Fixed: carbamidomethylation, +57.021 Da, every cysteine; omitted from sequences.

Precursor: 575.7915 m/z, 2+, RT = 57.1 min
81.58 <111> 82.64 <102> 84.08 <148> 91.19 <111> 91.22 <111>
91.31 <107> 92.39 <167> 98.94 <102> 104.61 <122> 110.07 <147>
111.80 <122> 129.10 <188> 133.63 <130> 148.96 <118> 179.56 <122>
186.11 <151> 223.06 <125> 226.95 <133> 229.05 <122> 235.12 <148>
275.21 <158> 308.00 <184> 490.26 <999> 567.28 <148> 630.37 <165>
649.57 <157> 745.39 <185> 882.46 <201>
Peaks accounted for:
imm(K-NH3)	84.08
imm(H)	110.07
y(1)-H2O	129.10
internal PH	235.12
y(2)	275.21
y(8)++	490.26
precursor-NH3++	567.28
y(5)	630.37
y(6)	745.39
y(7)	882.46
Best hit: GNPHDFAHKK
How sure: almost certain, 99%
Mods: none
Chemical formula: C51H75N17O14
Theoretical neutral mass: 1149.5679 Da
Explained intensity: 52%
Bond coverage: 5 of 9

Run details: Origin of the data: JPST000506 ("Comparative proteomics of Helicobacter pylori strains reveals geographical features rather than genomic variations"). Sample details: organism: Helicobacter pylori. Proteins were digested with trypsin.